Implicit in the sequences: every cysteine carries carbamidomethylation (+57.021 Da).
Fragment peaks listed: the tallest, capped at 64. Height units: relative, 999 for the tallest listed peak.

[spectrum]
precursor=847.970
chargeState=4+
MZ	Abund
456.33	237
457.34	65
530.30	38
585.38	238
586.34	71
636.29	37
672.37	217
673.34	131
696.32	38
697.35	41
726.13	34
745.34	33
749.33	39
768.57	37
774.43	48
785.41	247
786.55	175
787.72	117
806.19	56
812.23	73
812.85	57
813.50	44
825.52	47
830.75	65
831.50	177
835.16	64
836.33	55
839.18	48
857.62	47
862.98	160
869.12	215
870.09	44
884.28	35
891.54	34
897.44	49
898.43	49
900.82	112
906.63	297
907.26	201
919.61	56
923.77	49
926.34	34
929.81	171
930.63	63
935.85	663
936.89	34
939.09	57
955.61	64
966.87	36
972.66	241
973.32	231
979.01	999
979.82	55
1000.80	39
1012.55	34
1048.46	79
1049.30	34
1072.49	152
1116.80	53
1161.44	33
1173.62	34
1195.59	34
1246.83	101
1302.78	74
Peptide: QDQPPPLHTKPLLGLQILDAGSGGGILSEPLAR
Match confidence: near certain, 99%
Modified residues: none | Elemental formula: C151H250N42O46 | Calculated mass: 3387.8514 Da | Matched intensity: 50% | Bond coverage: 10 of 32 | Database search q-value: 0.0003 | Neutral mass: 3387.851 Da
Fragment assignments:
y4	456.33
y5	585.38
y5 iso1	586.34
y6	672.37
y7	785.41
y17^2	813.50
b25^3	831.50
b27^3	906.63
b28^3	935.85
b17^2	939.09
y9	955.61
b29^3	979.01
y10	1012.55
b32^3	1072.49
b26^2	1302.78

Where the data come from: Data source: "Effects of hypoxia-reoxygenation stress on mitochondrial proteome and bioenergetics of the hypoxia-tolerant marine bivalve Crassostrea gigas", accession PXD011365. The analysed material came from Magallana gigas. Experimental condition: material: gill mitochondria; extract: phosphoprotein-enriched mitochondrial proteins. The digesting enzyme was trypsin. Fragment m/z values are accurate only to about 0.5.